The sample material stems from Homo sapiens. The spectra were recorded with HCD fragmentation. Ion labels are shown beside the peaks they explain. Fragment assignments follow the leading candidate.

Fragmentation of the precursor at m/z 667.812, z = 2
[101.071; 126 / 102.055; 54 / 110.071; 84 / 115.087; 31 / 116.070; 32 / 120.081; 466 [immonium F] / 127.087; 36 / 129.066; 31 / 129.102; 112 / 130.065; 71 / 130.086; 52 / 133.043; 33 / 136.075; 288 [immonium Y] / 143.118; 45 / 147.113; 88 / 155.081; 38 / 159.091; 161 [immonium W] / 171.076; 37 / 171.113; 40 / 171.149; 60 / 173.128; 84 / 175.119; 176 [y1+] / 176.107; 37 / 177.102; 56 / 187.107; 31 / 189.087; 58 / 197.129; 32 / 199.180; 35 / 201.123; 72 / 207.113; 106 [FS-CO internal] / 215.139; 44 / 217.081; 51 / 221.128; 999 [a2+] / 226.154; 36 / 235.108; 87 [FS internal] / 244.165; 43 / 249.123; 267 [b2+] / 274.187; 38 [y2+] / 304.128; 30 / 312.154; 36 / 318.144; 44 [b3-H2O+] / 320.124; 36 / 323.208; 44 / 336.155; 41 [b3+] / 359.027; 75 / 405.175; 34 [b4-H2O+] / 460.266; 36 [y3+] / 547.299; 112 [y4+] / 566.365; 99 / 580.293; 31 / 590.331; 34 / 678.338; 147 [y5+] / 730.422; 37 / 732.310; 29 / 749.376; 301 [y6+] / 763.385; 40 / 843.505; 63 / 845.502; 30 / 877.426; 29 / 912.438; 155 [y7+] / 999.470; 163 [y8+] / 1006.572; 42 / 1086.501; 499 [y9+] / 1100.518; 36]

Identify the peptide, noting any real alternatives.
TFSSYAMSWVR
Posterior probability: 0.99
Alternatives: none close